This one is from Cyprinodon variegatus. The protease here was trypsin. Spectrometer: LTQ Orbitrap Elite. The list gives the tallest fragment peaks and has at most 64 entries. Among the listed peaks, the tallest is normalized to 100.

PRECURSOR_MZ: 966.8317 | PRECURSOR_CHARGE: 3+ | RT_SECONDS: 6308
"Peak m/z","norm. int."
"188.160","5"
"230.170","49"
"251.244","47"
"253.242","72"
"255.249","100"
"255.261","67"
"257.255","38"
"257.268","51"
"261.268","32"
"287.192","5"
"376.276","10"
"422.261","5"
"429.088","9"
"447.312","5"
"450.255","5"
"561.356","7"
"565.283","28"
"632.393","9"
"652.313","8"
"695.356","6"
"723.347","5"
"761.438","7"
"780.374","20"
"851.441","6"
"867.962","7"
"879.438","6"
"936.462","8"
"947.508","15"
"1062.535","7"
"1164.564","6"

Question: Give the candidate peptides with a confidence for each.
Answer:
1. [TMT6plex]-GYDSAGVGIDGGNSK[TMT6plex]DWEANAK[TMT6plex] (prob. 99%)

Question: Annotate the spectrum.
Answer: [(230.17, "cleaved tag"), (287.19, "b1"), (376.28, "y1"), (422.26, "a2"), (447.31, "y2"), (450.26, "b2"), (561.36, "y3"), (565.28, "b3"), (632.39, "y4"), (652.31, "b4"), (695.36, "a5"), (723.35, "b5"), (761.44, "y5"), (780.37, "b6"), (851.44, "a7"), (867.96, "y12++"), (879.44, "b7"), (936.46, "b8"), (947.51, "y6"), (1062.54, "y7"), (1164.56, "b10")]

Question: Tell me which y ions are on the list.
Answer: y1, y2, y3, y4, y5, y6, y7 and y12.